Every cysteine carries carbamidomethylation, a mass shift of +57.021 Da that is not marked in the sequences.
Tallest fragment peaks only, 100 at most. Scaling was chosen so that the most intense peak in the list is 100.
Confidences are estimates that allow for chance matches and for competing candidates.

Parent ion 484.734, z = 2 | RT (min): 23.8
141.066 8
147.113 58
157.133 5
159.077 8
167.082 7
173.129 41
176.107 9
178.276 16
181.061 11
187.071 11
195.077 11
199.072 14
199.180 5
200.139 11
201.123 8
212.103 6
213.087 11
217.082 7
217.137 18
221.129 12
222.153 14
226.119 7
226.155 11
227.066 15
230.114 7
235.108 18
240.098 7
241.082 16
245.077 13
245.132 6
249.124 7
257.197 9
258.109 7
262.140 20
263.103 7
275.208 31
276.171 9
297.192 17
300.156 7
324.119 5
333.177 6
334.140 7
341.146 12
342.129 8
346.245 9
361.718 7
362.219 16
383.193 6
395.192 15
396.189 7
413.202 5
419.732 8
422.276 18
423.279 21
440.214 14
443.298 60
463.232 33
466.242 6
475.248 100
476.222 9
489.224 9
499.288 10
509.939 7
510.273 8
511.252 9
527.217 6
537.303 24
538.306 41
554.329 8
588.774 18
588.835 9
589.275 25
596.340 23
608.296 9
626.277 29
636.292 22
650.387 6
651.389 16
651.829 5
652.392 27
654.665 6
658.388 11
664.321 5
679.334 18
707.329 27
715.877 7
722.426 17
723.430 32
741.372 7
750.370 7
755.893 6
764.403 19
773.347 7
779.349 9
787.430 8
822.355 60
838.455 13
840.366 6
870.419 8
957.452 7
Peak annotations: nothing assigned
Interpretation: not identified
Precursor neutral mass: 967.453 Da

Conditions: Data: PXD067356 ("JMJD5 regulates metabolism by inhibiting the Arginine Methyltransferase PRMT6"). Species in the dataset: Homo sapiens and Mus musculus. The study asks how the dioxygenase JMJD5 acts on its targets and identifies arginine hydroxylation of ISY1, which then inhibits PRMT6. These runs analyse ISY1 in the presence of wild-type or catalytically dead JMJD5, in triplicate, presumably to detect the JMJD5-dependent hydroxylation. The proteins underwent trypsin digestion. Instrument used: Orbitrap Fusion Lumos. Fragmentation used: HCD.